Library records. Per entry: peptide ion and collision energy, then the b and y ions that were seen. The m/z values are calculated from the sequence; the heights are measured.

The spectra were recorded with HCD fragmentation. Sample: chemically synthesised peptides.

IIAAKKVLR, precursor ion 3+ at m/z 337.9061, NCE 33
175.119 35.01% [y1]
227.175 3.00% [b2]
258.187 2.00% [y4^2+]
288.203 16.00% [y2]
313.223 1.00% [b6^2+]
322.234 18.99% [y5^2+]
357.753 21.00% [y6^2+]
387.271 47.00% [y3]
393.271 40.99% [y7^2+]
449.813 9.00% [y8^2+]
515.366 100.00% [y4]
643.461 33.01% [y5]
714.498 32.01% [y6]
785.536 18.99% [y7]

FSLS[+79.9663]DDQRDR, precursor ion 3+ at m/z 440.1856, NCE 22
175.119 7.00% [y1]
235.108 25.00% [b2]
287.656 48.00% [y4^2+]
345.170 11.00% [y5^2+]
402.683 7.00% [y6^2+]
486.183 18.01% [y7^2+]
542.725 18.99% [y8^2+]
586.241 100.00% [y9^2+]
745.244 7.00% [b6]

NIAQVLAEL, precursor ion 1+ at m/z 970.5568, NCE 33
228.134 100.00% [b2]
261.145 2.00% [y2]
299.171 87.99% [b3]
332.182 2.00% [y3]
427.230 54.00% [b4]
445.266 1.00% [y4]
526.298 50.98% [b5]
639.382 11.00% [b6]
710.420 6.00% [b7]
839.462 3.00% [b8]

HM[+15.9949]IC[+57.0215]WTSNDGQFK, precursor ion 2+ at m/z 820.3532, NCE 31
147.113 27.00% [y1]
285.102 100.00% [b2]
294.181 64.01% [y2]
398.186 24.00% [b3]
422.240 7.00% [y3]
479.261 66.99% [y4]
558.216 18.01% [b4]
594.288 18.99% [y5]
708.331 16.00% [y6]
744.296 15.00% [b5]
795.363 41.99% [y7]
845.343 8.00% [b6]
896.411 43.99% [y8]
1082.490 31.01% [y9]
1242.521 46.00% [y10]
1346.525 10.00% [b11]
1355.605 47.00% [y11]
1502.640 8.00% [y12]

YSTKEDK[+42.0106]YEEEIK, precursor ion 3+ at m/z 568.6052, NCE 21
147.113 6.00% [y1]
251.103 18.01% [b2]
260.197 8.00% [y2]
405.698 6.00% [y6^2+]
447.714 16.00% [b7^2+]
490.750 3.00% [y7^2+]
518.282 9.00% [y4]
529.245 8.00% [b8^2+]
548.264 1.00% [y8^2+]
593.767 4.00% [b9^2+]
612.785 1.00% [y9^2+]
647.325 22.00% [y5]
658.288 1.00% [b10^2+]
676.833 6.00% [y10^2+]
722.809 8.00% [b11^2+]
724.315 4.00% [b6]
727.357 98.00% [y11^2+]
770.872 100.00% [y12^2+]
779.351 4.00% [b12^2+]
810.388 23.00% [y6]
894.420 10.00% [b7]
980.494 1.00% [y7]
1057.484 1.00% [b8]